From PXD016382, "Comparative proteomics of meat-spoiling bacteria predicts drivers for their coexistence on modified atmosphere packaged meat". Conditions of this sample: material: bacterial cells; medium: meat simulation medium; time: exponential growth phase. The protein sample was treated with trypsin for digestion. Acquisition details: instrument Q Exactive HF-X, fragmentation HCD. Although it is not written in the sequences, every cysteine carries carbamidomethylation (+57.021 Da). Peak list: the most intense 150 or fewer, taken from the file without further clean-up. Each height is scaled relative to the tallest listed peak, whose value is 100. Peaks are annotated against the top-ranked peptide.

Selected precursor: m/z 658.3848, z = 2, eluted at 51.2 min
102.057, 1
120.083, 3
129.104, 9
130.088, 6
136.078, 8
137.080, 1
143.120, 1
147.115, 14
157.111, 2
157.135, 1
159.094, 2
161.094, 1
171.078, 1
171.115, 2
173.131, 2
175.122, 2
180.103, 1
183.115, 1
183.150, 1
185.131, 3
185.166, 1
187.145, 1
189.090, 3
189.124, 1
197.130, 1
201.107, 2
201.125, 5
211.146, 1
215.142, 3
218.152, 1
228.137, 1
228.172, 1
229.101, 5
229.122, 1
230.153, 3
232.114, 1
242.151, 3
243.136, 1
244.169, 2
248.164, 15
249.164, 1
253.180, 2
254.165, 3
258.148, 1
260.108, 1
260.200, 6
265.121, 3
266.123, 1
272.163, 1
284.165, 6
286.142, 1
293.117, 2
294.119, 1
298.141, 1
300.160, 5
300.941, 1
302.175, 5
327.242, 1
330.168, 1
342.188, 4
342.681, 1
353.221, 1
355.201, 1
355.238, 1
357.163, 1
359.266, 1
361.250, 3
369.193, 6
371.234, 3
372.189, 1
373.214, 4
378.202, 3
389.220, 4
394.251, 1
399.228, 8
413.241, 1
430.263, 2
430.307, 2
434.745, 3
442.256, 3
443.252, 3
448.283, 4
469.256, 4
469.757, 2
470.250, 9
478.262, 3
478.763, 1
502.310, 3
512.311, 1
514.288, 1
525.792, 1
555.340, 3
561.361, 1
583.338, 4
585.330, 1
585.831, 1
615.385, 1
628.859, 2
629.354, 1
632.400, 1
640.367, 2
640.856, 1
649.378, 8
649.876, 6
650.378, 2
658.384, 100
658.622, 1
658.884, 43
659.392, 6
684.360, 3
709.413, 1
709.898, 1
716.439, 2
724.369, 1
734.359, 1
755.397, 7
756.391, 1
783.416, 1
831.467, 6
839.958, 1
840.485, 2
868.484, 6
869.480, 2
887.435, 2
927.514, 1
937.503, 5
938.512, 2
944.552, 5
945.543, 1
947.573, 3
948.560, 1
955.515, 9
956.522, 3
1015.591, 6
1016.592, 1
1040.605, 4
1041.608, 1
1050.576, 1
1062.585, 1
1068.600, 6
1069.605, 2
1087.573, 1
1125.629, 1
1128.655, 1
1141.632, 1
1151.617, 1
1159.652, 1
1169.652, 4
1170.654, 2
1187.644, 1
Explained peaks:
129.104  y1-H2O
130.088  y1-NH3
147.115  y1
230.153  y2-H2O
248.164  y2
254.165  b2
272.163  int ALS
342.681  b6++
361.250  y3
369.193  b3
378.202  b7++
434.745  b8++
448.283  y4
469.256  b9-H2O++
469.757  b9-H2O++ M+1
478.262  b9++
478.763  b9++ M+1
585.330  b11++
585.831  b11++ M+1
615.385  y6-NH3
632.400  y6
649.378  parent-H2O++
649.876  parent-H2O++ M+1
650.378  parent-H2O++ M+2
658.384  parent++
658.884  parent++ M+1
684.360  b6
755.397  b7
840.485  a8
868.484  b8
869.480  b8 M+1
937.503  b9-H2O
938.512  b9-H2O M+1
947.573  y9
955.515  b9
956.522  b9 M+1
1040.605  a10
1041.608  a10 M+1
1068.600  b10
1069.605  b10 M+1
1159.652  y11
1169.652  b11
Peptide: RPDMLAALSLTK (high)
PTMs: none
Chemical formula: C57H102N16O17S
Explained intensity: 57%
Backbone bonds with an ion: 9 of 11
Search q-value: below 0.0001
Organism: Carnobacterium divergens
Measured neutral mass: 1314.755 Da
Apparently also in the isolation window: TSLAIDTILNQK [z=2] - b2 189.090, b3 302.175, b4 373.214, y3 389.220, y6 716.439, y7 831.467, y8 944.552, y9 1015.591, b11 1170.654